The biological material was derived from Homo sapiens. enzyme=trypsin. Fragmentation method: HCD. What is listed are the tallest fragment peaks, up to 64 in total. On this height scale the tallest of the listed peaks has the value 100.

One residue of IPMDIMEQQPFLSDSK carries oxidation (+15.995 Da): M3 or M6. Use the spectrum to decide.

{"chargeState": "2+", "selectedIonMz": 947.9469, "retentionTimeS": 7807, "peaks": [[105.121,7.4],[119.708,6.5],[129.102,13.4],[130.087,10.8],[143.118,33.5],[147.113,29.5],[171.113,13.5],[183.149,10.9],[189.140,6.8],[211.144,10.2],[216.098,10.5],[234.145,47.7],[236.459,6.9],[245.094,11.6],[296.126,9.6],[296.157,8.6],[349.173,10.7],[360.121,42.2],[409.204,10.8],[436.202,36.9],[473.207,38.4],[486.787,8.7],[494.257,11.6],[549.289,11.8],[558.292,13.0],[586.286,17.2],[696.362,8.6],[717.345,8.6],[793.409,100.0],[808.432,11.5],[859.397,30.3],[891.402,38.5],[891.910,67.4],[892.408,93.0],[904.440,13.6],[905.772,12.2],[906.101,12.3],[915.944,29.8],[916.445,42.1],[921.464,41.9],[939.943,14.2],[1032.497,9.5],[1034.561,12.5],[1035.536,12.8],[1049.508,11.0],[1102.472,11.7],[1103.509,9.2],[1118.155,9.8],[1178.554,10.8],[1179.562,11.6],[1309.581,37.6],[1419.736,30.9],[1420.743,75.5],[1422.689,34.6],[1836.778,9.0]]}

M3 is the modified position, so the peptide reads IPM[Oxidation]DIMEQQPFLSDSK. Fits M3, not M6: b4+ at 473.207, b5+ at 586.286 and y12+ at 1422.689.

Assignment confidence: almost certain
Peak assignments:
- y1-H2O+, 129.102
- y1-NH3+, 130.087
- y1+, 147.113
- a2+, 183.149
- b2+, 211.144
- y2+, 234.145
- internal-PM[Oxidation], 245.094
- y3+, 349.173
- internal-PM[Oxidation]D, 360.121
- b4-CH4SO+, 409.204
- y4+, 436.202
- b4+, 473.207
- y5+, 549.289
- a5+, 558.292
- b5+, 586.286
- y6+, 696.362
- b6+, 717.345
- y7+, 793.409
- y15++, 891.402
- y15++ isotope, 891.910
- y15++ 2nd isotope, 892.408
- y8-NH3+, 904.440
- parent-CH4SO++, 915.944
- parent-CH4SO++ isotope, 916.445
- y8+, 921.464
- y9-NH3+, 1032.497
- y9+, 1049.508
- b9+, 1102.472
- y10+, 1178.554
- y10+ isotope, 1179.562
- y12+, 1422.689